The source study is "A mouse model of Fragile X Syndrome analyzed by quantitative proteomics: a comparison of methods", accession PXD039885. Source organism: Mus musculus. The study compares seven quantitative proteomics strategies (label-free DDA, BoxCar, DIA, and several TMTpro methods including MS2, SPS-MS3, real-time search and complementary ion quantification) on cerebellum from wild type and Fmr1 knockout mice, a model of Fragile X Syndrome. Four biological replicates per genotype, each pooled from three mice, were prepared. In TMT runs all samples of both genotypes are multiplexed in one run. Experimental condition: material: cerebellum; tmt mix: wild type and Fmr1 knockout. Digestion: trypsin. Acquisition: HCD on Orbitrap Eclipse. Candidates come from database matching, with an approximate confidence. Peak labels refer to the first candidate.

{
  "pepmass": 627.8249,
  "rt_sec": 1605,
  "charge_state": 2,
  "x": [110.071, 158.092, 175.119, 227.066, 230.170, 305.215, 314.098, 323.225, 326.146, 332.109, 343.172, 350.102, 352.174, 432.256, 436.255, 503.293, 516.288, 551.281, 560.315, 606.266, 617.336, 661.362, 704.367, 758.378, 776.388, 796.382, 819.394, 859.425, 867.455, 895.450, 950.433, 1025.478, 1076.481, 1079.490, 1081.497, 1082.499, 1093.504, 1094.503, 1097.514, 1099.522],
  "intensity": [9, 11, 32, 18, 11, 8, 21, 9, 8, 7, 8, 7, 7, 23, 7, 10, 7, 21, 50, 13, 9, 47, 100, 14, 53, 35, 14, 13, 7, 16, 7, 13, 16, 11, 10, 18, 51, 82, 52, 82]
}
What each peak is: 175.119: y1; 516.288: y5; 617.336: y6; 704.367: y7; 819.394: y8; 436.255: b1; 551.281: b2; 796.382: b5; 895.450: b6; 158.092: y1-NH3; 343.172: y3-NH3; 867.455: a6; 305.215: whole tag
Best candidate: (tmtpro)-MDSTGVQGR
Confidence: 0.99
PTMs: a TMTpro tag on the N-terminus
Elemental formula: C44[13C]7H88N14[15N]2O18S
Calculated mass: 1253.6359 Da
Precursor mass error: -0.5 ppm
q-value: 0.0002
Neutral mass: 1253.635 Da
Order not fixed by the main ion series: Q7-G8